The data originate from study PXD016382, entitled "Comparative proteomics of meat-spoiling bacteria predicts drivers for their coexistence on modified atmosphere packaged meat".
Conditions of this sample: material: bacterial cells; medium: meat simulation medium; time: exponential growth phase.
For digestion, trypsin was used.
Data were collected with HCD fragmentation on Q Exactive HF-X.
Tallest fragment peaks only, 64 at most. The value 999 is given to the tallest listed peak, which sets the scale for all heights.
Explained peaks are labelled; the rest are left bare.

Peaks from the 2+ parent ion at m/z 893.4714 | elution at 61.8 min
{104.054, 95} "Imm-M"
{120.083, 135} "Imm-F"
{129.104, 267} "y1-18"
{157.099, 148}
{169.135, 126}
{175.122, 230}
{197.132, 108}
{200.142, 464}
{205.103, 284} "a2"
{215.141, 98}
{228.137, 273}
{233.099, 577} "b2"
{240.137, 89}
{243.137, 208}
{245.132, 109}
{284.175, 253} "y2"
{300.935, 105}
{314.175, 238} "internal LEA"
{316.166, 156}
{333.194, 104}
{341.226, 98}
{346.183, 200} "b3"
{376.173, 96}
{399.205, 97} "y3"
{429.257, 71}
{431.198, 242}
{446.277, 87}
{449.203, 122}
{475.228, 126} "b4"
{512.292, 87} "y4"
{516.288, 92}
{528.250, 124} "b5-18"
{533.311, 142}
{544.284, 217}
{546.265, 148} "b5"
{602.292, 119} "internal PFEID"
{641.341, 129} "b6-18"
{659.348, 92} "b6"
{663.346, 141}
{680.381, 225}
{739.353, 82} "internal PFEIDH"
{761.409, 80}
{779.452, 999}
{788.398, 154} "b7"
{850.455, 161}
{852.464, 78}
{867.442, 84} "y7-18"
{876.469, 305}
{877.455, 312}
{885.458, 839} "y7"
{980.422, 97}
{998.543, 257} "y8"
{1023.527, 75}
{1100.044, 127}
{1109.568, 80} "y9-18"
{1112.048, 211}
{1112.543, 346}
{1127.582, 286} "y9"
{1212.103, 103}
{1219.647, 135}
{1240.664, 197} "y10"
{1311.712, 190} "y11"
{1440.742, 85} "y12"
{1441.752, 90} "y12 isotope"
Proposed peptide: TMLEALEIPFEIDHK (confident, 99%)
Modified residues: none; Calculated mass: 1784.9019 Da; Intensity explained: 44%; Bond coverage: 10 of 14; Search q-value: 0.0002; Organism: Carnobacterium maltaromaticum; Precursor neutral mass: 1784.928 Da; Order taken from the database: T1-M2, P9-E11, H14-K15